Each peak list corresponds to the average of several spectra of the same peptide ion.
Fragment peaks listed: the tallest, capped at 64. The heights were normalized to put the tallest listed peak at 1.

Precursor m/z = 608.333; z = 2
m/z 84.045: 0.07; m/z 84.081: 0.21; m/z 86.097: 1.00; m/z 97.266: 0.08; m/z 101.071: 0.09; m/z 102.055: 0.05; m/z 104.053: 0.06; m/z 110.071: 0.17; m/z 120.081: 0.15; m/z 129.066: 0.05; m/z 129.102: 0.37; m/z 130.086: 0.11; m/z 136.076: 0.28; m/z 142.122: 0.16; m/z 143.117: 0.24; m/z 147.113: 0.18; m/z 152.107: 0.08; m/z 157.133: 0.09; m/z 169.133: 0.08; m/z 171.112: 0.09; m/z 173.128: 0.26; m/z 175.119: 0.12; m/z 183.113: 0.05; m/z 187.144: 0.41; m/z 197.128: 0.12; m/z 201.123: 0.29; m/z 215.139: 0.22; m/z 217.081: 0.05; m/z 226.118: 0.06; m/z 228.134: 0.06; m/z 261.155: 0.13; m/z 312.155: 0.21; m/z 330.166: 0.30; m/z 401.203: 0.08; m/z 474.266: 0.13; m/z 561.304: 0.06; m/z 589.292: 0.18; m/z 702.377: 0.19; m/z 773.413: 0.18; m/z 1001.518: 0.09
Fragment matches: 86.097: immonium L/I; 187.144: a2; 129.102: y1-H2O; 330.166: b3; 215.139: b2; 312.155: b3-H2O; 84.081: immonium K-NH3; 702.377: y6; 773.413: y7; 589.292: y5; 147.113: y1; 261.155: y2; 474.266: y4; 197.128: b2-H2O; 130.086: y1-NH3; 1001.518: y9; 401.203: internal TDLA; 217.081: internal TD
Rank 1: LTDLAIN[+0.9840]NVNK
ID confidence: 95%
Modified residues: deamidation on N7; Chemical formula: C52H90N14O19; Monoisotopic mass: 1214.6507 Da; Matched intensity: 61%; From protein: Protein YciF (yciF, P21362); Location: 150-160; Protein's organism: Escherichia coli; Order taken from the database: L1-T2, N8-V9

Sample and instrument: The sample comes from Escherichia coli. Fragmentation | HCD.